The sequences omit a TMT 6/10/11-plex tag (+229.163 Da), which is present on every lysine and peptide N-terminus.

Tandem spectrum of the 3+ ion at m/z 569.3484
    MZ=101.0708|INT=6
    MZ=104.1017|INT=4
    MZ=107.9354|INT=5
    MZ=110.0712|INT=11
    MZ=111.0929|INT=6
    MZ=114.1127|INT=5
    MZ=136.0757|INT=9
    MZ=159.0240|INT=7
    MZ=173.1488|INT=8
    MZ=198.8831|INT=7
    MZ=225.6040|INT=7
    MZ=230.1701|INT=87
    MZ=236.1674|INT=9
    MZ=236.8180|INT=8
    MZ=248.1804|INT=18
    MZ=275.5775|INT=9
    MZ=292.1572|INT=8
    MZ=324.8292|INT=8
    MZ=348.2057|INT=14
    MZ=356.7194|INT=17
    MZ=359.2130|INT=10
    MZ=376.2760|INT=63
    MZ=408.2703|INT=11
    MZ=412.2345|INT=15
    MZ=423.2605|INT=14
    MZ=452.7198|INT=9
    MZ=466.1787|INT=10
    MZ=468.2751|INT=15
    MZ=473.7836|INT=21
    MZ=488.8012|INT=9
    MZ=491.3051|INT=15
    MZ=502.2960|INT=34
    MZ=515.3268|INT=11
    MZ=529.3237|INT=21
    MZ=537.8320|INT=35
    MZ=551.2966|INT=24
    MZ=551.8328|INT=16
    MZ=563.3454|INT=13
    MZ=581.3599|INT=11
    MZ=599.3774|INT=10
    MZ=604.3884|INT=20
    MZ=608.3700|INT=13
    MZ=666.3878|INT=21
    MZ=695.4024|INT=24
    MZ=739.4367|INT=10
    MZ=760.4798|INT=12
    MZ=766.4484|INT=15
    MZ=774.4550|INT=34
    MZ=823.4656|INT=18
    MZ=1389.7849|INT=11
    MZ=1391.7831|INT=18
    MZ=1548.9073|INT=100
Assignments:
376.2760: y1 +K
491.3051: y2 +D
604.3884: y3 +L
760.4798: y5 +GV
359.2130: b1 +E
423.2605: b3^2 +KE
473.7836: b4^2 +T
502.2960: b5^2 +G
551.8328: b6^2 +V
608.3700: b7^2 +L
563.3454: prec-18^3
230.1701: whole tag
Shortlist:
1. EKETGVLDK (very high)
Formula: C67[13C]12H135N14[15N]3O23 | Calculated mass: 1705.0230 Da | Precursor mass error: +0.2 ppm | Explained intensity: 35% | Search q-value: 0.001 | Neutral mass: 1705.023 Da | Residues whose order the peaks leave open: K2-E3

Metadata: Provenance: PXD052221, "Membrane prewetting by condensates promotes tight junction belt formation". The sample was prepared from Canis lupus familiaris. Sample conditions: strain: MDCK-II. Proteins were cut into peptides with trypsin. Spectra were acquired on Orbitrap Fusion Lumos.